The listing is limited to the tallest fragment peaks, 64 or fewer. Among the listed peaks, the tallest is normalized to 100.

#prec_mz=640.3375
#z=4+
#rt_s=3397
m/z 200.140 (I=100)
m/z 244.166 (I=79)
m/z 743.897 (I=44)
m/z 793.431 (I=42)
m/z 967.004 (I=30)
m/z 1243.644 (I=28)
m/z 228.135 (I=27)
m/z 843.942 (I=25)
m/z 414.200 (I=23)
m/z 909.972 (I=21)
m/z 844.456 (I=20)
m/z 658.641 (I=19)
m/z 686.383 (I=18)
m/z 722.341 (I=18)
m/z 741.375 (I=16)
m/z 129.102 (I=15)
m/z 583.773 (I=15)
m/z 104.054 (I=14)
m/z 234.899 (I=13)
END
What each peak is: y_2 +PK 244.166; y_11++ 686.383; y_12++ +D 743.897; y_13++ +V 793.431; b_2 +NI 228.135; b_4 +AD 414.200; b_7 +VLD 741.375; y_1-H2O 129.102; a_2 200.140; imm(M) 104.054
Ranked matches:
1. NIADVLDMTVDQAVEFFRHIPK (probable, 90%)
Modified residues: none
Monoisotopic mass: 2557.2999 Da
Bonds covered: 7 of 21
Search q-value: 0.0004
From protein: UvrABC system protein A (uvrA, A0A1M6C3E3)
Location: 779-800
Precursor neutral mass: 2557.321 Da
Stretches of unproven order: N1-I2, A3-D4, V5-D7, M8-T9, Q12-I20, P21-K22

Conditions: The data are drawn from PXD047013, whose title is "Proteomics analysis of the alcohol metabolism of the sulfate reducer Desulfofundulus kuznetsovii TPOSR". Sample organism: Desulfofundulus sp. TPOSR. Cell pellets sonicated in Tris-HCl, reduced (DTT), denatured (urea), alkylated (acrylamide), protein aggregation capture on magnetic beads, trypsin digestion, C8 cleanup; nanoLC C18 50 min gradient, Orbitrap Exploris 480 MS/MS, label-free quantification. Sample conditions: strain: TPOSR (DSM 110707); genome: GCF_011393055.1; material: cells; treatment: lactate (20 mM) as electron donor; time: mid-exponential phase. Enzyme used for proteolysis: trypsin. The measurements used Orbitrap Exploris 480 as the mass spectrometer and HCD for fragmentation.